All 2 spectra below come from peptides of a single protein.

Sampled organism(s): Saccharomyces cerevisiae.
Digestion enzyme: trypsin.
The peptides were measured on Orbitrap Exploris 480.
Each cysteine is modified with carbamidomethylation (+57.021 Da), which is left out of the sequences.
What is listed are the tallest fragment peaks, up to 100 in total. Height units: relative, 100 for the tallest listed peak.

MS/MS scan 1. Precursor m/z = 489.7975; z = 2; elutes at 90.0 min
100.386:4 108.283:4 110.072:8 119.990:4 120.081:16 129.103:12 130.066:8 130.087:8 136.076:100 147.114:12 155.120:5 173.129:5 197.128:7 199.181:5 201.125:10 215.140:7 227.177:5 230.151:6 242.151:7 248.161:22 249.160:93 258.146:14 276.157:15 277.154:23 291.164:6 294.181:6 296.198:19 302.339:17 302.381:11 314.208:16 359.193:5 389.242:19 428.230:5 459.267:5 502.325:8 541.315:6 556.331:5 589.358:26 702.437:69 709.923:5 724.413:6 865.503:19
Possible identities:
#1 LYLSLLEK, probability 99%
Interpreted peaks: 129.103 [y1-H2O] | 130.087 [y1-NH3] | 136.076 [imm(Y)] | 147.114 [y1] | 173.129 [int(LS-CO)] | 199.181 [int(LL-CO)] | 201.125 [int(LS)] | 227.177 [int(LL)] | 249.160 [a2] | 258.146 [y2-H2O] | 276.157 [y2] | 277.154 [b2] | 296.198 [int(LSL-H2O)] | 314.208 [int(LSL)] | 389.242 [y3] | 459.267 [b4-H2O] | 502.325 [y4] | 589.358 [y5] | 702.437 [y6] | 865.503 [y7]

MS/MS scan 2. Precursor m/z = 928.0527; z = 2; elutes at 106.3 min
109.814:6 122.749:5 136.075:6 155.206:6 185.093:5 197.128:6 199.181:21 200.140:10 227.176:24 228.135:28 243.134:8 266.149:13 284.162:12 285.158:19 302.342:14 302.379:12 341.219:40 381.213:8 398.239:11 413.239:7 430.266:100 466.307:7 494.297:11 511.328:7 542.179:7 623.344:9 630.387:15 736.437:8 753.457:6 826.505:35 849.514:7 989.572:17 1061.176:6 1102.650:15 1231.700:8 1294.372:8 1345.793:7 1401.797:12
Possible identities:
#1 LINLGLEIYPVSIPSVK, probability 99%
Interpreted peaks: 136.075 [imm(Y)] | 185.093 [int(PS)] | 197.128 [int(PV)] | 199.181 [a2] | 200.140 [int(IN-CO)] | 227.176 [b2] | 228.135 [int(IN)] | 243.134 [int(LE)] | 266.149 [int(PVS-H2O)] | 284.162 [int(PVS)] | 285.158 [int(NLG)] | 341.219 [b3] | 398.239 [int(INLG)] | 413.239 [y4-NH3] | 430.266 [y4] | 494.297 [b5-NH3] | 511.328 [b5] | 630.387 [y6] | 736.437 [b7-NH3] | 753.457 [b7] | 826.505 [y8] | 849.514 [b8-NH3] | 989.572 [y9] | 1102.650 [y10] | 1231.700 [y11] | 1401.797 [y13]

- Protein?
  Glutamyl-tRNA(Gln) amidotransferase subunit A, mitochondrial (HER2, Q03557).

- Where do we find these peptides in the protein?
  LYLSLLEK (255-262), LINLGLEIYPVSIPSVK (263-279).

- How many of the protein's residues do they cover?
  5%, that is 25 of 464 residues.